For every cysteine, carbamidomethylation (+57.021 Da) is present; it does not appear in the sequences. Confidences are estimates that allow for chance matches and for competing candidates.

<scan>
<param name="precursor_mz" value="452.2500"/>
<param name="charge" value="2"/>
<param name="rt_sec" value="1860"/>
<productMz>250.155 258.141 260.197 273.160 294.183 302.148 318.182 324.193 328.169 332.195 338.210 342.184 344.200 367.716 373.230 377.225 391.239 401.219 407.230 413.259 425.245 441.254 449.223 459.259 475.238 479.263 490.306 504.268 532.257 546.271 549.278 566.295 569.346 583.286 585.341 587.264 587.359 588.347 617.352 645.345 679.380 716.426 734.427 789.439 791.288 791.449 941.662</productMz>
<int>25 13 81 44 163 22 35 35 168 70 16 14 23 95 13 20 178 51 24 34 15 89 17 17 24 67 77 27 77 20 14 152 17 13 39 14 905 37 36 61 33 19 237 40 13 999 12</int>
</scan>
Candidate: [Gln->pyro-Glu]-QLLSFGQK - very likely, 90%
Modified residues: cyclisation to pyroglutamate on the N-terminus
Molecular formula: C42H66N10O12
Calculated mass: 902.4862 Da
Precursor error: -0.8 ppm
Bonds covered: 4 of 7
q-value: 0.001
Organism: Myxococcus xanthus
Observed mass: 902.485 Da
Peak labels: 332.195 is y(3), 338.210 is b(3), 407.230 is b(4)-H2O, 425.245 is b(4), 479.263 is y(4), 549.278 is y(5)-NH3, 566.295 is y(5), 679.380 is y(6)

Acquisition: The analysed material came from Myxococcus xanthus DK 1622. Sample conditions: strain: DK1622 background; material: cells. The proteins had been digested by trypsin. Recorded with HCD fragmentation (instrument: Orbitrap Exploris 480).